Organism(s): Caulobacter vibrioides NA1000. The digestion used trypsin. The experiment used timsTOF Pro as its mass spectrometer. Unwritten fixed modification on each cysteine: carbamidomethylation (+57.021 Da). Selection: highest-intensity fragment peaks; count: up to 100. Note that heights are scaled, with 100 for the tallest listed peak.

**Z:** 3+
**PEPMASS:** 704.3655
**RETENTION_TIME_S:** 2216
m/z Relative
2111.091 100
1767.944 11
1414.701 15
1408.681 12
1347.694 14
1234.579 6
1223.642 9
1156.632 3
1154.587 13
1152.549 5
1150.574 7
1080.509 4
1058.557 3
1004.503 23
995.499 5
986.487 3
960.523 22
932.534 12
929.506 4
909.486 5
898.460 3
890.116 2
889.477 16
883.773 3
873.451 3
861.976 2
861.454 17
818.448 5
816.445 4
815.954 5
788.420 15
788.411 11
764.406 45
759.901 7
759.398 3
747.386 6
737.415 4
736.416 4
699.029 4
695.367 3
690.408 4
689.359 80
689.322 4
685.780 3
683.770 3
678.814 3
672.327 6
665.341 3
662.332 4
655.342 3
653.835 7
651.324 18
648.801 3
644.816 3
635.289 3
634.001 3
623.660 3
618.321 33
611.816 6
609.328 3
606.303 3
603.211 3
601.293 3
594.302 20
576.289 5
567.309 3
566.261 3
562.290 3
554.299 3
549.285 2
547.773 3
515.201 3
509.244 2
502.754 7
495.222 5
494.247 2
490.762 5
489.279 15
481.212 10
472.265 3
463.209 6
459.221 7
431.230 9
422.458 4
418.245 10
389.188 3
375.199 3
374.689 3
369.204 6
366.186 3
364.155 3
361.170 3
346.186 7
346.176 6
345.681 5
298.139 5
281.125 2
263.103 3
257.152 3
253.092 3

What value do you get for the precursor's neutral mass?
2110.075 Da, calculated as (m/z − 1.00728) × 3.

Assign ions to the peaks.
precursor+ = 2111.091 | y6+ = 689.359 | b8+ = 764.406 | y5+ = 618.321 | y9+ = 1004.503 | b10+ = 960.523 | b6+ = 594.302 | b7+ = 651.324 | b9+ = 861.454 | y8+ = 889.477 | y7+ = 788.420 | y4+ = 489.279 | y12+ = 1347.694 | a10+ = 932.534 | y16+ = 1767.944 | y3+ = 418.245 | b5+ = 481.212 | b9++ = 431.230 | y9++ = 502.754 | b13-NH3++ = 653.835 | internal PVFD = 459.221 | b5-H2O+ = 463.209 | b12++ = 611.816 | b15++ = 747.386 | y6-NH3+ = 672.327 | y15++ = 815.954 | y10++ = 576.289 | b13++ = 662.332 | a8+ = 736.416 | y12-H2O++ = 665.341 | y14++ = 759.398 | b11++ = 554.299 | y5-NH3+ = 601.293 | internal FD = 263.103 | y9-H2O+ = 986.487 | y9-NH3++ = 494.247

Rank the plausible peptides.
GGQTHIGLPVFDTVAEAKDR [near certain, 99%]

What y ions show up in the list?
y3, y4, y5, y6, y7, y8, y9, y10, y12, y14, y15 and y16.

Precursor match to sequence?
Calculated m/z: 704.3675; error: -2.9 ppm.

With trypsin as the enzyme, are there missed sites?
Missed after K18; count 1.